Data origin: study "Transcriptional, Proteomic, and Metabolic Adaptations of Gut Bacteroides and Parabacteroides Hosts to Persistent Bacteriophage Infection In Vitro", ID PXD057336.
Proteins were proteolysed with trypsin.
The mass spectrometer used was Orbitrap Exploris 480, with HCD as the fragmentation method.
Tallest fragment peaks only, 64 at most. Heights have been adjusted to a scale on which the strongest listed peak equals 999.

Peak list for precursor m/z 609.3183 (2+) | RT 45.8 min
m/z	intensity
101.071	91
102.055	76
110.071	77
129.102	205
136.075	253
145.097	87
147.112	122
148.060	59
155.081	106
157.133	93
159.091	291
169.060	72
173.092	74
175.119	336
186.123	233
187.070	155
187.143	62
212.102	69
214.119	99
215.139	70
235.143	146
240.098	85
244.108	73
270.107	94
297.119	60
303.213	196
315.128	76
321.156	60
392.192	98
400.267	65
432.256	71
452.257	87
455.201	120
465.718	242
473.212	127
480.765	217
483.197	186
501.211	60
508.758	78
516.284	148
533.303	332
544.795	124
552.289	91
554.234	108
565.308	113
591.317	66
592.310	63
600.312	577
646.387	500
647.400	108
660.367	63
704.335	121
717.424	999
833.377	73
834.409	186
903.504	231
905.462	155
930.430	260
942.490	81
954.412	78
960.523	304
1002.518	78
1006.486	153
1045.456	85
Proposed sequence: EGAGWALTEKR
P(correct): 99%
Modifications: none | Chemical formula: C53H84N16O17 | Calculated mass: 1216.6200 Da | Precursor mass error: +1.7 ppm | Intensity explained: 57% | Precursor neutral mass: 1216.622 Da | Residues whose order the peaks leave open: none
Peak annotations: 717.424 = y6, 600.312 = precursor-H2O++, 646.387 = y5, 175.119 = y1, 533.303 = y4, 960.523 = y8, 159.091 = immonium W, 903.504 = y7, 480.765 = y8++, 303.213 = y2, 483.197 = b5-H2O, 187.070 = b2, 516.284 = y9++, 473.212 = a5, 544.795 = y10++, 554.234 = b6-H2O, 452.257 = y7++, 240.098 = b3-H2O, 315.128 = b4, 102.055 = a1, 244.108 = int(GW), 169.060 = b2-H2O, 432.256 = y3, 215.139 = int(LT), 187.143 = int(LT-CO), 501.211 = b5, 297.119 = b4-H2O
Probably co-isolated: ATDPEGWAQDK/2 at m/z 609.27, with 147.112 = y1, 173.092 = b2, 704.335 = y6, 833.377 = y7, 930.430 = y8, 1045.456 = y9